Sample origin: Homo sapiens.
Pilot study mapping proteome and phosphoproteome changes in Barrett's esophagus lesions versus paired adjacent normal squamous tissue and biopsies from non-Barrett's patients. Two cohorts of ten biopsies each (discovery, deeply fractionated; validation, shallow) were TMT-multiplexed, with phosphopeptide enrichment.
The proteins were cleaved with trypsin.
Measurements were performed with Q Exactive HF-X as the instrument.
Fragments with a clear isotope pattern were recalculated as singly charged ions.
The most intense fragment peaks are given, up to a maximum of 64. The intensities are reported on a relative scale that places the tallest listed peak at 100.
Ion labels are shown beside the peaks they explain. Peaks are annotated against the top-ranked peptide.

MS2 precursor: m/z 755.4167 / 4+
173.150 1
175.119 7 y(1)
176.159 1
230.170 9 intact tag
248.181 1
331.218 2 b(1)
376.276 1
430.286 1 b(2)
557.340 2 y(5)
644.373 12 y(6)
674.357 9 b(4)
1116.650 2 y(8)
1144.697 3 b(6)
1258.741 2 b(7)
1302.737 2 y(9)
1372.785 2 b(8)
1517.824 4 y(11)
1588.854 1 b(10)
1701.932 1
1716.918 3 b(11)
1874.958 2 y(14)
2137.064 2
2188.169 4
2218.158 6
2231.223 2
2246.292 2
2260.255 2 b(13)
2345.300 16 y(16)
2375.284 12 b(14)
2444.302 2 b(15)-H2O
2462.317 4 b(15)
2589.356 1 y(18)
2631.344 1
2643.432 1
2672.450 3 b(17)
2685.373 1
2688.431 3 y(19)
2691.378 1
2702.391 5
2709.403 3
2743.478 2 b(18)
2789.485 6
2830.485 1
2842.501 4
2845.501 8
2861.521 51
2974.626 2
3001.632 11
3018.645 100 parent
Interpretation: [TMT6plex]-TVEDLK[TMT6plex]NNESQWK[TMT6plex]DSPLATR (prob. 99%)
Chemical formula: C123[13C]12H219N32[15N]3O42
Calculated monoisotopic mass: 3017.6390 Da
Precursor mass error: -0.4 ppm
Protein match: Ubiquitin conjugation factor E4 B (UBE4B, O95155)
Organism: Homo sapiens
Precursor neutral mass: 3017.638 Da
Order taken from the database: E3-D4, L5-K6, P16-L17